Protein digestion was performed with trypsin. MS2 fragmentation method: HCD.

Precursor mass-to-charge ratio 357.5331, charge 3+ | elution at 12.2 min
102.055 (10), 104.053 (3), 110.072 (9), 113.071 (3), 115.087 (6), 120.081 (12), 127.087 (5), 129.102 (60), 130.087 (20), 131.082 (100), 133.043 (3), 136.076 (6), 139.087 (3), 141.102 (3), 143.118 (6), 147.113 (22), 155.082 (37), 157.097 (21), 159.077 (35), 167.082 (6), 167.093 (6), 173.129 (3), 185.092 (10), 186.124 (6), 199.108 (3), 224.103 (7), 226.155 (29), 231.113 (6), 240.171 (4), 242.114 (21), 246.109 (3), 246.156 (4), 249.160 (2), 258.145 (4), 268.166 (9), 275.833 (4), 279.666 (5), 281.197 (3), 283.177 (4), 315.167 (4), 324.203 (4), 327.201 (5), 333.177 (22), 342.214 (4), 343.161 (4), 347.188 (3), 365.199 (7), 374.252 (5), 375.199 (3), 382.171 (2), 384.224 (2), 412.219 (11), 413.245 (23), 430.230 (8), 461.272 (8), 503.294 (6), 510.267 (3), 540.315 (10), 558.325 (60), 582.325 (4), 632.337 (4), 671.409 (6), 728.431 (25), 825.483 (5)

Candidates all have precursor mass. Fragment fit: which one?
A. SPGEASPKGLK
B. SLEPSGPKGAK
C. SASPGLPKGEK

Final answer: C, SASPGLPKGEK.

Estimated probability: 0.99
Peak annotations:
* 147.113 = y1
* 333.177 = y3
* 167.093 = y3²⁺
* 461.272 = y4
* 558.325 = y5
* 279.666 = y5²⁺
* 671.409 = y6
* 728.431 = y7
* 825.483 = y8
* 413.245 = y8²⁺
* 275.833 = y8³⁺
* 159.077 = b2
* 246.109 = b3
* 343.161 = b4
* 129.102 = y1-H2O
* 130.087 = y1-NH3
* 258.145 = y2-H2O
* 315.167 = y3-H2O
* 540.315 = y5-H2O
* 327.201 = y6-H2O²⁺
* 382.171 = b5-H2O
* 131.082 = a2
* 127.087 = internal PG-CO
* 155.082 = internal PG
* 157.097 = internal SP-CO
* 167.082 = internal SP-H2O
* 185.092 = internal SP
* 186.124 = internal KG
* 224.103 = internal SPG-H2O
* 226.155 = internal PK
* 242.114 = internal SPG
* 268.166 = internal PGL
* 283.177 = internal PKG
* 412.219 = internal PKGE
* 102.055 = immonium E